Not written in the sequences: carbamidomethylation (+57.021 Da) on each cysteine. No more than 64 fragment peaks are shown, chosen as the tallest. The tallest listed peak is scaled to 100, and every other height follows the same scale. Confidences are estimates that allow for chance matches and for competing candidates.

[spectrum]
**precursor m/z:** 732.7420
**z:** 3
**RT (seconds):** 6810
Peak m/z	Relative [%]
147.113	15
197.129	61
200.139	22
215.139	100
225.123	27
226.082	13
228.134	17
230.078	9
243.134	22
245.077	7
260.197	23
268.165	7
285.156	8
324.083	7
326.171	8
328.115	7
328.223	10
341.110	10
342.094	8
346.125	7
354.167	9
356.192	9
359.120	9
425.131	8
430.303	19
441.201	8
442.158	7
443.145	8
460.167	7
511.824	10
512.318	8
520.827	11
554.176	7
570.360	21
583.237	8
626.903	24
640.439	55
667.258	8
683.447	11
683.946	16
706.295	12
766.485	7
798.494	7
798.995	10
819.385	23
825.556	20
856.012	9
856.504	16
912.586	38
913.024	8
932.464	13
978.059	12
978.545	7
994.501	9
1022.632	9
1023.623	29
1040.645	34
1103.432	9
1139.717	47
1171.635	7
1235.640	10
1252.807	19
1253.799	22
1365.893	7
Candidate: ELENDETLLVQSGKPIGILK
How sure: firm
Chemical formula: C97H166N24O33
Theoretical neutral mass: 2195.2049 Da
Precursor error: -0.3 ppm
Matched intensity: 70%
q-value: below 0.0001
Protein match: Urocanate hydratase (hutU, Q6MJM2)
Position in protein: 71-90
Organism: Bdellovibrio bacteriovorus
Stretches of unproven order: E1-L2, E6-T7, G13-K14, P15-I16, G17-I18
Marked peaks:
  147.113 y1
  260.197 y2
  430.303 y4
  640.439 y6
  825.556 y8
  912.586 y9
  1040.645 y10
  520.827 y10²⁺
  1139.717 y11
  570.360 y11²⁺
  1252.807 y12
  626.903 y12²⁺
  1365.893 y13
  683.447 y13²⁺
  798.494 y15²⁺
  856.012 y16²⁺
  913.024 y17²⁺
  243.134 b2
  1022.632 y10-H2O
  1023.623 y10-NH3
  511.824 y10-H2O²⁺
  512.318 y10-NH3²⁺
  225.123 b2-H2O
  354.167 b3-H2O
  583.237 b5-H2O
  215.139 a2
  200.139 internal VQ-CO
  228.134 internal VQ
  230.078 internal ND
  245.077 internal DE
  268.165 internal PIG
  328.115 internal DET-H2O
  328.223 internal TLL
  341.110 internal END-H2O
  346.125 internal DET
  359.120 internal END
  460.167 internal NDET
  683.946 y13²⁺ M+1
  798.995 y15²⁺ M+1

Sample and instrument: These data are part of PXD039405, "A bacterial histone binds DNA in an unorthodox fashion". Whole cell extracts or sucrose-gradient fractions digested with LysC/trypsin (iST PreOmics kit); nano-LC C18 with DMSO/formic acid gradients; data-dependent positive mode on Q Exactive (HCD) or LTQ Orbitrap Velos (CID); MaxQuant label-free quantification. Conditions of this sample: organism: Bdellovibrio bacteriovorus; material: cells; extract: whole cell extract; method: Q Exactive, HCD, 120 min gradient. Enzyme: trypsin. How were the ions fragmented? By HCD.